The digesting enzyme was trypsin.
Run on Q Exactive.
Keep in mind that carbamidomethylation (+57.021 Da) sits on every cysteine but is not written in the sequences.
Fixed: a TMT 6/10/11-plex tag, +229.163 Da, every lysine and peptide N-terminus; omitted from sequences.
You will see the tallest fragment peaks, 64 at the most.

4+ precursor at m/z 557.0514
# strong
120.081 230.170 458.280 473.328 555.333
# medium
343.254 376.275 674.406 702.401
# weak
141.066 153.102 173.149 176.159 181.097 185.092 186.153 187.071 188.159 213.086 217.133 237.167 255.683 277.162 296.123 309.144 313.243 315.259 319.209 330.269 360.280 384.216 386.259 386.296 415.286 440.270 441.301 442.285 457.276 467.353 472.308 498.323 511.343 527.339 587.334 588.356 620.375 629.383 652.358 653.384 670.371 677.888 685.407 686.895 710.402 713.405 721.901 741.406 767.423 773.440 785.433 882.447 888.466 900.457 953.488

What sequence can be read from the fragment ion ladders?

At charge 4+, a precursor m/z of 557.0514 gives a neutral mass of 2224.176 Da.

The y series goes from the C-terminus, and its starting value is water plus a proton (19.018):
y1 376.275: +357.257 = K(+229.16)
y2 473.328: +97.053 = P
y3 588.356: +115.028 = D
y4 685.407: +97.051 = P
Intact peptide (MH+) less the final y ion: 1539.78 = a gap, left open

For the b series, read from the N-terminus and start from a proton (1.007):
b1 343.254: +342.247 = L/I with the terminal +229.16
b2 458.280: +115.026 = D
b3 555.333: +97.053 = P
b4 702.401: +147.068 = F
b5 773.440: +71.039 = A
b6 888.466: +115.026 = D

Joining the ladders at b 888.466 and y 685.407: 652.32 = a gap, left open

These steps get as far as LDPFAD<gap 652.32>PDPK, leaving the gaps open. L stands for leucine or isoleucine, which have the same mass.

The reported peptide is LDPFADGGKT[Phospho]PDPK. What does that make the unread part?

GGK[TMT6plex]T[Phospho] weighs 652.315, for the gap of 652.32.
Calculated mass 2224.175 Da; observed 2224.176 Da.

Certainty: 99%
Fragment matches:
120.081: imm F
185.092: int. DP-CO
187.071: int. AD
213.086: int. DP
230.170: intact tag
237.167: y2++
315.259: a1
343.254: b1
376.275: y1
415.286: int. GK
440.270: b2-H2O
458.280: b2
472.308: int. GGK
473.328: y2
527.339: a3
555.333: b3
587.334: int. DGGK
588.356: y3
620.375: y8-H3PO4++
674.406: a4
677.888: y9-H3PO4++
685.407: y4
702.401: b4
713.405: y10-H3PO4++
721.901: b10-H3PO4++
773.440: b5
888.466: b6